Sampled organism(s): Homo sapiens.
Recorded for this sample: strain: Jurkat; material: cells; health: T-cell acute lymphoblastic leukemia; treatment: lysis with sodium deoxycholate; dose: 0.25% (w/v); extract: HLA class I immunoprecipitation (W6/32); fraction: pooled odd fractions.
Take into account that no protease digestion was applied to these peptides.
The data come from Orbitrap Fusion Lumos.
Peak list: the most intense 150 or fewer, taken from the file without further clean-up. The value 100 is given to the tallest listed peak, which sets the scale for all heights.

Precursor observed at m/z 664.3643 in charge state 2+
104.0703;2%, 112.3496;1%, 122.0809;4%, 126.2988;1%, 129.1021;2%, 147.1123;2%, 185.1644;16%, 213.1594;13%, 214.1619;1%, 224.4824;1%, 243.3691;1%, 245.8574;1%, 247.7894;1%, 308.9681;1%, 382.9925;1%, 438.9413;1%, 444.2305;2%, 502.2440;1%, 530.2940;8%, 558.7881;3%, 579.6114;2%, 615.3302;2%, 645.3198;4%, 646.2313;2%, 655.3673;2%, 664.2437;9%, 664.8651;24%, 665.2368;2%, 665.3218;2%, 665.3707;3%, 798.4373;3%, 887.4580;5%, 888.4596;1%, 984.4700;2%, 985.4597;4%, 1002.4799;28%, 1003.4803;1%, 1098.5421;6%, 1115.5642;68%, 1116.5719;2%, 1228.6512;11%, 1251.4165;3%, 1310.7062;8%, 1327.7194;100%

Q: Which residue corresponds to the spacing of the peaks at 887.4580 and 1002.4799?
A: The gap amounts to 115.0219; the matching residue is aspartate (D) at residue mass 115.0269.

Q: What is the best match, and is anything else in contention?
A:
- VIIDNKDGPTQK (confident, 99%)

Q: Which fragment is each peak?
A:
mz,ion
1327.7194,parent
1115.5642,y10
1002.4799,y9
185.1644,a2
213.1594,b2
1228.6512,y11
530.2940,y5
1098.5421,y10-NH3
887.4580,y8
645.3198,y6
985.4597,y9-NH3
798.4373,b7
984.4700,y9-H2O
1116.5719,y10 isotope
147.1123,y1
655.3673,parent-H2O++
444.2305,y8++
129.1021,y1-H2O
1003.4803,y9 isotope
214.1619,b2 isotope
888.4596,y8 isotope

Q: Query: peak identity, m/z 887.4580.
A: mz=887.4580; ion=y8; description=the last 8 residues (NKDGPTQK), charge 1+

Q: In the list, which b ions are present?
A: b2 and b7.

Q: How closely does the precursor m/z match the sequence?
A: The calculated m/z comes out at 664.3644, for an error of -0.2 ppm.